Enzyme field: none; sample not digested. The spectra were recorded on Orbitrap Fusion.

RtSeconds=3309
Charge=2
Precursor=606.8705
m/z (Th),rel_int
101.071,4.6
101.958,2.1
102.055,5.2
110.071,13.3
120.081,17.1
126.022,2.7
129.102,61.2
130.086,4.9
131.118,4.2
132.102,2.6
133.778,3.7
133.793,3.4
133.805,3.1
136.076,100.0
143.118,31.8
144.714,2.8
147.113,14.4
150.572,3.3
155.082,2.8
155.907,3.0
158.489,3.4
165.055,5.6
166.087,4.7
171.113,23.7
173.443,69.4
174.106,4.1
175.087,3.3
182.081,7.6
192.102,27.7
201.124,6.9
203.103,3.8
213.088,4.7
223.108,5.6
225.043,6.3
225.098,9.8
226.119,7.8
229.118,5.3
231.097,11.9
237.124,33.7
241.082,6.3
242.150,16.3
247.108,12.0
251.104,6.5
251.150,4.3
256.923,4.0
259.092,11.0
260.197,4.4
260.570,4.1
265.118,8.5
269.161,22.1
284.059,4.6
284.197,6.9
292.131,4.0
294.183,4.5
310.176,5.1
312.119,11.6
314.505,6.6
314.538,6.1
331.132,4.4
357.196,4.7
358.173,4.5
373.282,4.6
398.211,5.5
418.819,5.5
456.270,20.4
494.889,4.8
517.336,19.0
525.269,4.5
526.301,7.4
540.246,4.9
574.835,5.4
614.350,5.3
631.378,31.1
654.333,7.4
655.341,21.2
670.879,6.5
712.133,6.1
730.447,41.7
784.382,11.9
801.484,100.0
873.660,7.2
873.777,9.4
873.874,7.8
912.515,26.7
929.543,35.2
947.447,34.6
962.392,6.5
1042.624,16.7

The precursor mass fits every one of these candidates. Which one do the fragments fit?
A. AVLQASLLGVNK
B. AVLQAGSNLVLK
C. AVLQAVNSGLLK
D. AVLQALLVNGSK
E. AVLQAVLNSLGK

Answer C: AVLQAVNSGLLK. How many b and y ions does each candidate match? 7 for A, 8 for B, 11 for C, 7 for D and 8 for E.

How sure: 99%
Annotation:
mz,ion
101.071,imm. Q
129.102,y1-18
130.086,y1-17
143.118,a2
147.113,y1
171.113,b2
260.197,y2
284.197,b3
358.173,int(VNSG)
373.282,y3
456.270,y9-18^2
517.336,y5
614.350,y6-17
631.378,y6
730.447,y7
801.484,y8
912.515,y9-17
929.543,y9
1042.624,y10